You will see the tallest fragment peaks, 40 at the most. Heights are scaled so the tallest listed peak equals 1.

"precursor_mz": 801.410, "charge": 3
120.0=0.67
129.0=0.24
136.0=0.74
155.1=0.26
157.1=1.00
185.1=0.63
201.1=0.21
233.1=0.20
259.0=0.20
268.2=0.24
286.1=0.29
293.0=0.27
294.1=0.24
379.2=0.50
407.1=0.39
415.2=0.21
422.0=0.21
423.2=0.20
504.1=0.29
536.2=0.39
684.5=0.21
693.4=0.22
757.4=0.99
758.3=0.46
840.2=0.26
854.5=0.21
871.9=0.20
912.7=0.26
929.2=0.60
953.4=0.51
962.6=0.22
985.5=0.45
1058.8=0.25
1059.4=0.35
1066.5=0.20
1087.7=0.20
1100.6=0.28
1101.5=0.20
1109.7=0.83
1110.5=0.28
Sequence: AITFLNEGR(+10.01)EEDFIPFMQVK(+8.01)
Est. probability: 90%
Modifications: a heavy SILAC label on R9 and a heavy SILAC label on K20
Formula: C97[13C]12H166N20[15N]6O32S
Intensity explained: 58%
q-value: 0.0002
From protein: ATP-dependent rRNA helicase SPB4 (SPB4, P25808)
Residues: 370-389
Observed mass: 2401.208 Da
Residues the ladder does not order: A1-I2, N6-D12, F13-I14, P15-V19
Annotation:
155.1,y1 +K(+8.01)
757.4,y6
379.2,y6(2+)
929.2,y15(2+)
985.5,y16(2+) +L
1059.4,y17(2+) +F
1109.7,y18(2+) +T
185.1,b2 +AI
286.1,b3 +T
693.4,b12(2+)
1100.6,y18-H2O(2+)
268.2,b3-H2O
415.2,b4-H2O
684.5,b12-H2O(2+)
157.1,a2
871.9,y14(2+) or b15(2+)
120.0,imm F
758.3,y6 iso1

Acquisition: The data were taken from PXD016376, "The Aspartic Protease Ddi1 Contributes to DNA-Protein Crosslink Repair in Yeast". The biological material was derived from Saccharomyces cerevisiae. Digestion protease: trypsin. Recorded with HCD fragmentation (instrument: Orbitrap Fusion). Fragment tolerance: 0.5 m/z.